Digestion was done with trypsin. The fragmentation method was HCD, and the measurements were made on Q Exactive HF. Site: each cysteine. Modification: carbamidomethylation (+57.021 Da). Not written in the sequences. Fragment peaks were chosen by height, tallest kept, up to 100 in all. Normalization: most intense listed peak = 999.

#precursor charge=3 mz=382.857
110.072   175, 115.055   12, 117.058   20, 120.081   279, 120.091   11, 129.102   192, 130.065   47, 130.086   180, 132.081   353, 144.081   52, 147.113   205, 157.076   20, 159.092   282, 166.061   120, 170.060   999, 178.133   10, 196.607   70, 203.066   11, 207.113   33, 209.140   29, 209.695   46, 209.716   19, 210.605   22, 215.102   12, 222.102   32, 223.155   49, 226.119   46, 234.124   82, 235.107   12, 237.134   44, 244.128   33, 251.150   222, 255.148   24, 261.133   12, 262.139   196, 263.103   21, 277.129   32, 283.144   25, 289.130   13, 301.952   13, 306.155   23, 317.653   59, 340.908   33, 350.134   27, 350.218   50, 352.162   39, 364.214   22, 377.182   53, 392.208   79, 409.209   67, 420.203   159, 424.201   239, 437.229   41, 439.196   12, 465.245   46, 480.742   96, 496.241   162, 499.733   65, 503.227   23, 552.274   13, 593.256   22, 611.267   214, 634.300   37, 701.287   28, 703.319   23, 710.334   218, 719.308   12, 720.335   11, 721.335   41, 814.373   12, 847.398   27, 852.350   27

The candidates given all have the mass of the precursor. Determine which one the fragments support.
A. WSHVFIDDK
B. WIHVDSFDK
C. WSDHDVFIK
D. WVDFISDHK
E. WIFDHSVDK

B, namely WIHVDSFDK. Matched b and y ions: 4 for A, 10 for B, 3 for C, 2 for D and 5 for E.

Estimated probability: 99%
Peak annotations:
ion	m/z
y(1)	147.11
y(2)	262.14
y(3)	409.21
y(4)	496.24
y(5)	611.27
y(6)	710.33
y(7)	847.40
y(7)²⁺	424.20
y(8)²⁺	480.74
b(3)	437.23
y(1)-H2O	129.10
y(1)-NH3	130.09
y(2)-H2O	244.13
y(5)-H2O	593.26
p-NH3³⁺	377.18
internal DS	203.07
internal SF-CO	207.11
internal HV-CO	209.14
internal VD	215.10
internal IH-CO	223.16
internal SF	235.11
internal HV	237.13
internal IH	251.15
internal FD	263.10
internal DSF	350.13
internal IHV	350.22
internal HVD	352.16
internal HVDS	439.20
internal IHVD	465.25
immonium H	110.07
immonium F	120.08
immonium W	159.09